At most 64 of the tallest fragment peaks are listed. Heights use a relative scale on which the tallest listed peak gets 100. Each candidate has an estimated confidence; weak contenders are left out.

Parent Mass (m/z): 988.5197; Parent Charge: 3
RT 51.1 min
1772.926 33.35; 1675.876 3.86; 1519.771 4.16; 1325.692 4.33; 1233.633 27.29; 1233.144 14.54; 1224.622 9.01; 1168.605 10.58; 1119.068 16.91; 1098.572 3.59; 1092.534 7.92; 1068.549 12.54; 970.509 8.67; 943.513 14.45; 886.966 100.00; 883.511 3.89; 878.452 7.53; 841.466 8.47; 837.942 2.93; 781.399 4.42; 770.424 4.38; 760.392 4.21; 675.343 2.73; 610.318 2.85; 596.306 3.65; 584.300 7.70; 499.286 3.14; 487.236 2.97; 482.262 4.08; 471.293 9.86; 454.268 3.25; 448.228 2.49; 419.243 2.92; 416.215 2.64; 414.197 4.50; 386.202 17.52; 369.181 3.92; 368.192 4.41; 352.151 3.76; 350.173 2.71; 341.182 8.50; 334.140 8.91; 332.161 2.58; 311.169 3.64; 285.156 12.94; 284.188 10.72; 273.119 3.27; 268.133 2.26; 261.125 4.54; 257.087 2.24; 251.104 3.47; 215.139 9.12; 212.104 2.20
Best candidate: LTNGIEVTSYIPGVGHNLQEHSVVMIR
Assignment confidence: very high, 99%
Other contenders: nothing close
Cleavages seen: 15 of 26
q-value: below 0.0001
Order taken from the database: L1-T2, N3-G4, S9-Y10, G13-V14, G15-H16, N17-L18, H21-V24, M25-R27
Matched peaks:
mz,ion
215.139,b2
251.104,int SY
273.119,int TNG
285.156,int NGI
311.169,b3-18
334.140,int TSY-18
352.151,int TSY
368.192,b4-18
369.181,b4-17
386.202,b4
414.197,int NGIE
419.243,y3
448.228,int PGVGH
471.293,a5
482.262,b5-17
499.286,b5
610.318,b6-18
760.392,y13^2
841.466,y7
878.452,y16-17^2
886.966,y16^2
943.513,y17^2
970.509,y8
1068.549,y19^2
1098.572,y9
1119.068,y20^2
1168.605,y21^2
1224.622,y22-17^2
1233.144,y22^2
1325.692,y11
1519.771,y13
1675.876,y15
1772.926,y16

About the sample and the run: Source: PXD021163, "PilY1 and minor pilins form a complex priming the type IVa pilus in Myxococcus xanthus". Sample: Myxococcus xanthus DK 1622. Conditions of this sample: strain: DK1622 derivative. Digest: trypsin. The instrument in this experiment was Q Exactive.